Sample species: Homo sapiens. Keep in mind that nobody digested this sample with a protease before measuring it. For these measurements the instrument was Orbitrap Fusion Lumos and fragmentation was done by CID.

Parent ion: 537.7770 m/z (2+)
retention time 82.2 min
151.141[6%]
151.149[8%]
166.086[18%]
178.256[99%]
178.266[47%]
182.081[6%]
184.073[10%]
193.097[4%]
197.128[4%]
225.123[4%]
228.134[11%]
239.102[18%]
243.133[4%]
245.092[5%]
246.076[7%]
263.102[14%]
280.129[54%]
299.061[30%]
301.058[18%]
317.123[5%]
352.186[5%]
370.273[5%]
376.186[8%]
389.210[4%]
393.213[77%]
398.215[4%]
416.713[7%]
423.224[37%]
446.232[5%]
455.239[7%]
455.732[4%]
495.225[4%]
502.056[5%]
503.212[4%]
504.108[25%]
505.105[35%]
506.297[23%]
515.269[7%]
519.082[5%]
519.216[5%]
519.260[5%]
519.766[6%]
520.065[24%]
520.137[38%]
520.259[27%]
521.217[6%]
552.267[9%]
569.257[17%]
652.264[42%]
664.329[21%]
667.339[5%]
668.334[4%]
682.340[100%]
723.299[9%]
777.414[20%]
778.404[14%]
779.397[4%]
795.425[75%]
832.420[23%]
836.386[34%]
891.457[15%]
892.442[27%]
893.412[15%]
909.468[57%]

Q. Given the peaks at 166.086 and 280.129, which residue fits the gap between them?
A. That is a gap of 114.043, so it matches asparagine (N) (residue mass 114.043).

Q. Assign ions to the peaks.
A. b6 at 682.340; y3 at 393.213; b7 at 795.425; b8 at 909.468; y2 at 280.129; b8-NH3 at 892.442; y7 at 832.420; y4 at 506.297; b6-H2O at 664.329; b7-H2O at 777.414; y1 at 166.086; b5 at 569.257; b8-H2O at 891.457; y2-NH3 at 263.102; b7-NH3 at 778.404; internal-NI at 228.134; y3-NH3 at 376.186; internal-PDNILN at 667.339; b2 at 243.133; b2-H2O at 225.123

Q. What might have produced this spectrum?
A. ELPDNILNF, probability 0.99
Likely also present: DM[Oxidation]FLEALGY/2 at m/z 537.74, with y1 at 182.081; y2 at 239.102; y3 at 352.186; y4 at 423.224; y5 at 552.267; b5 at 652.264; b6 at 723.299; b7 at 836.386; b8 at 893.412